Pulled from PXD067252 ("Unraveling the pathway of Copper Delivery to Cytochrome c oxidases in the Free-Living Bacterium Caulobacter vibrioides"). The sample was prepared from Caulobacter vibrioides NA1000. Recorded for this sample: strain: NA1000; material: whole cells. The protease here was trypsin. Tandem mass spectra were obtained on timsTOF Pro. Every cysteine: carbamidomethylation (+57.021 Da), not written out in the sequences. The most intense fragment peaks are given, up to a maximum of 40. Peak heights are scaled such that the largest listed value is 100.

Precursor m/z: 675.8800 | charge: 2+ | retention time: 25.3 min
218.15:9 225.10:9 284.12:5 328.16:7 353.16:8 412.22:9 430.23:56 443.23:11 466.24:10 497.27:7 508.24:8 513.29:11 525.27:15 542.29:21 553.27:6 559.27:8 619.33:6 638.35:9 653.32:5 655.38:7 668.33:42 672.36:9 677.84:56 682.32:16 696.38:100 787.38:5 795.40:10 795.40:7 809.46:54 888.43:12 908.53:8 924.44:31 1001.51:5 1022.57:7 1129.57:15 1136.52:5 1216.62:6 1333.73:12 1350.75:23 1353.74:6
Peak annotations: 696.38 [y6]; 809.46 [y7 +L]; 908.53 [y8 +V]; 1022.57 [y9 +N]; 443.23 [b4]; 542.29 [b5 +V]; 655.38 [b6 +L]; 525.27 [b5-NH3]; 638.35 [b6-NH3]; 1350.75 [prec]; 328.16 [internal NNV]
Best candidate: LTNNVLPSTVHR
Probability: 90%
Modified residues: none
Error: +2.9 ppm
Explained intensity: 40%
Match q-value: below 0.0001
Protein match: 2-oxoglutarate-dependent ethylene/succinate-forming enzyme (CCNA_00200, A0A0H3C4P2)
Measured neutral mass: 1349.745 Da
Order not shown by the fragments: L1-N3, P7-R12